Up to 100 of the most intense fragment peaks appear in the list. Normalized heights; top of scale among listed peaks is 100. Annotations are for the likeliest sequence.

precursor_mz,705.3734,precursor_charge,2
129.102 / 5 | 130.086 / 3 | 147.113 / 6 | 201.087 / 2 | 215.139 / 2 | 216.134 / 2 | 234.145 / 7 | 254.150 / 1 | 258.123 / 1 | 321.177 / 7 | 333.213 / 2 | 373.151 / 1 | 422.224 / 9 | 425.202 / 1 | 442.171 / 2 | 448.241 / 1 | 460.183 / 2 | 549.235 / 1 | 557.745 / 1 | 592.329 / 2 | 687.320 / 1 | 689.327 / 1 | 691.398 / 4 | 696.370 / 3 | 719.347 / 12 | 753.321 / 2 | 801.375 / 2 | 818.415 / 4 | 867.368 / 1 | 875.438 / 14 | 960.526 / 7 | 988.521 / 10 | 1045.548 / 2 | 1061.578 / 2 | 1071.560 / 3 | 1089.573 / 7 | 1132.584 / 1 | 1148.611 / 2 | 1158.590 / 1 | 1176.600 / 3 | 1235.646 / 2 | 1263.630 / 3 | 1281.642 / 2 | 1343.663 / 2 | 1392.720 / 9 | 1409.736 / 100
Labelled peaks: y1 147.113, y2 234.145, y3 321.177, y4 422.224, y6 592.329, y7 691.398, b6 719.347, b7 818.415, b8 875.438, b9 988.521, b10 1089.573, b11 1176.600, b12 1263.630, y1-H2O 129.102, y1-NH3 130.086, y2-H2O 216.134, b10-H2O 1071.560, b11-H2O 1158.590, a9 960.526, a10 1061.578, a11 1148.611, a12 1235.646, precursor-H2O++ 696.370, precursor 1409.736, internal IT 215.139
Hits:
1. RLYGNDVGITSSK (99%)
Modified residues: none
Monoisotopic mass: 1408.7310 Da
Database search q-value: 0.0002
Protein match: ABC efflux transporter, FtsX-domain permease protein (NCAV_1625, A0A2K5AT08)
Measured neutral mass: 1408.732 Da
Order not shown by the fragments: R1-D6

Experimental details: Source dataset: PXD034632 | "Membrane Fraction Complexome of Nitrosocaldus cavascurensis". Species: Candidatus Nitrosocaldus cavascurensis. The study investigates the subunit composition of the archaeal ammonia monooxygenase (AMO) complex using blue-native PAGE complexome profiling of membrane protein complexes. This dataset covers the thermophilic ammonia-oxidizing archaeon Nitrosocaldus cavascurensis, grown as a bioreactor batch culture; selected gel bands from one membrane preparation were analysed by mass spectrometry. The sample: material: cell membrane fraction; medium: freshwater medium with 1 mM ammonium chloride and 1 mM pyruvate; setting: bioreactor batch culture at 68 °C, pH 7.0; extract: n-dodecyl-beta-D-maltoside solubilized membrane proteins, blue-native PAGE gel bands. The digest was prepared with trypsin. Spectra were acquired on Q Exactive HF. The peak lists were processed by MaxQuant, which moves fragments of known charge to their 1+ m/z.